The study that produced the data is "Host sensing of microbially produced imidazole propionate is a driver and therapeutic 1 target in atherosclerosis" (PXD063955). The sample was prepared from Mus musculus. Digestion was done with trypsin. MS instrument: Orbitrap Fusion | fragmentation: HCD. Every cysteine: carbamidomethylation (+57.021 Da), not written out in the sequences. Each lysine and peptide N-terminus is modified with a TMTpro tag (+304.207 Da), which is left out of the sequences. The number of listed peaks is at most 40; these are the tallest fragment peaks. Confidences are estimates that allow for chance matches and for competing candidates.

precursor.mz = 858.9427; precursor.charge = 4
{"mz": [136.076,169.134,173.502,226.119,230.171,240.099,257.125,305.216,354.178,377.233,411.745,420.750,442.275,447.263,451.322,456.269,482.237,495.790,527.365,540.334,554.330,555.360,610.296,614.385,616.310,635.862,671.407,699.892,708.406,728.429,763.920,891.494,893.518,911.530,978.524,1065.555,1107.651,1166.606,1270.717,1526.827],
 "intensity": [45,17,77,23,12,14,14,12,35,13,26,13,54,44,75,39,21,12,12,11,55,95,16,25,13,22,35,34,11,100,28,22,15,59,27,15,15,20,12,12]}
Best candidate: HIPTSAPVYQQPQQQQMTSSYGGYK (99%)
Modified residues: only the fixed ones | Chemical formula: C140[13C]14H236N36[15N]4O46S | Monoisotopic mass: 3431.7429 Da | Share of listed intensity explained: 88% | Backbone bonds with an ion: 17 of 24 | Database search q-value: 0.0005 | Source protein: LIM and SH3 domain protein 1 (Lasp1, Q61792) | Residues: 165-189 | Observed mass: 3431.742 Da | Order taken from the database: P3-T4, P7-V8, P12-M17
Annotated peaks: [(136.076, "immonium Y"), (226.119, "internal QP"), (257.125, "internal QQ"), (305.216, "tag ion"), (354.178, "internal QQP"), (377.233, "b_4++"), (411.745, "b_5-H2O++"), (420.750, "b_5++"), (442.275, "b_1"), (447.263, "b_6-H2O++"), (451.322, "y_1"), (456.269, "b_6++"), (482.237, "internal QQPQ"), (495.790, "b_7-H2O++"), (527.365, "a_2"), (554.330, "b_8++"), (555.360, "b_2"), (610.296, "internal PQQQQ"), (614.385, "y_2"), (616.310, "internal PVYQQ"), (635.862, "b_9++"), (671.407, "y_3"), (699.892, "b_10++"), (728.429, "y_4"), (763.920, "b_11++"), (891.494, "y_5"), (893.518, "b_6-H2O"), (911.530, "b_6"), (978.524, "y_6"), (1065.555, "y_7"), (1107.651, "b_8"), (1166.606, "y_8"), (1270.717, "b_9"), (1526.827, "b_11")]